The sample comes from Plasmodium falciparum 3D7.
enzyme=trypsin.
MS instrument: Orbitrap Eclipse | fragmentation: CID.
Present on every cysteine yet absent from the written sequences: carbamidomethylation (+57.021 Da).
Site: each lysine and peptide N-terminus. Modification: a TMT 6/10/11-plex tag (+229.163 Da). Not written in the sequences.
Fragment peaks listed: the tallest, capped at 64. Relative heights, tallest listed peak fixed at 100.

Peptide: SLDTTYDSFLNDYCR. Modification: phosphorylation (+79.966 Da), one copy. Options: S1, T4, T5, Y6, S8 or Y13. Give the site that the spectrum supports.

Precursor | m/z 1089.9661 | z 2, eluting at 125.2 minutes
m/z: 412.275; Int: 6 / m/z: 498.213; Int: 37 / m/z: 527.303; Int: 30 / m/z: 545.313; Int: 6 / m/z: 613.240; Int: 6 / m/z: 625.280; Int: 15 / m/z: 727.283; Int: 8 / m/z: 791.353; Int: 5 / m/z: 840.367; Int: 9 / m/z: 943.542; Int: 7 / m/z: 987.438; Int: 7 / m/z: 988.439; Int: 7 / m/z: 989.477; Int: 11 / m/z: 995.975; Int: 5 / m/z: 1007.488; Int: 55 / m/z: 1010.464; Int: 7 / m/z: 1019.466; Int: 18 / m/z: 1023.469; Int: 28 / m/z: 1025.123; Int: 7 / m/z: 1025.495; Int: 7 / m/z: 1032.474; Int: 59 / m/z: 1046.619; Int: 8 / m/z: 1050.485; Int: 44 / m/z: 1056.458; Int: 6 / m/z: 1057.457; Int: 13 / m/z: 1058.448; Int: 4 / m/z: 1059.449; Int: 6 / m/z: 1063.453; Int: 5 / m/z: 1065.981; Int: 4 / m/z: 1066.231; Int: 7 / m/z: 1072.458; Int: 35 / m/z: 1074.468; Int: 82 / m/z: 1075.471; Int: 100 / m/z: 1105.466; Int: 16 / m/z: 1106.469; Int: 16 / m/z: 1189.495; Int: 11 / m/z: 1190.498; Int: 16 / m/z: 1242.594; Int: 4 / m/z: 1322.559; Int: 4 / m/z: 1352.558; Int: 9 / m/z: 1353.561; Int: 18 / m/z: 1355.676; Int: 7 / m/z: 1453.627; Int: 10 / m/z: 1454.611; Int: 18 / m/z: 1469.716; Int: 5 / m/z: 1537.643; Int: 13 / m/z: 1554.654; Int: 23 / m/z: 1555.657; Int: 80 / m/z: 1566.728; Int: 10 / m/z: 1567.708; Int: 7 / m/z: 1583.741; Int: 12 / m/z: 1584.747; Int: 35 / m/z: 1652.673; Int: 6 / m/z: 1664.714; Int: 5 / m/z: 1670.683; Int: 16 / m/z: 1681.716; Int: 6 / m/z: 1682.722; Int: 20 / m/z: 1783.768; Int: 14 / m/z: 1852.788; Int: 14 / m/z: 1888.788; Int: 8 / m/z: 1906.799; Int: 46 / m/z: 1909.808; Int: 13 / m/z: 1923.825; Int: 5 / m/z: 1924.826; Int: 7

Supporting ion data: b(3) at 625.280 and y(12) at 1554.654. Fit: S1, not T4. What is seen for b(3) at 625.280 and y(12) at 1554.654 fits S1 and does not fit T5. On the basis of b(3) at 625.280, y(10) at 1352.558 and y(12) at 1554.654, the site that fits is S1, not Y6. Answer: S1 (S[Phospho]LDTTYDSFLNDYCR).

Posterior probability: 0.99
Matched peaks:
- y(3), 498.213
- y(4), 613.240
- y(5), 727.283
- y(6), 840.367
- y(7), 987.438
- y(8), 1074.468
- y(9), 1189.495
- y(10), 1352.558
- y(12), 1554.654
- b(3), 625.280
- b(7), 1105.466
- b(12), 1681.716
- y(8)-H2O, 1056.458
- b(2)-H3PO4, 412.275
- b(3)-H3PO4, 527.303
- b(7)-H3PO4, 1007.488
- b(12)-H3PO4, 1583.741
- y(7) M+1, 988.439
- y(8) M+1, 1075.471
- b(7) M+1, 1106.469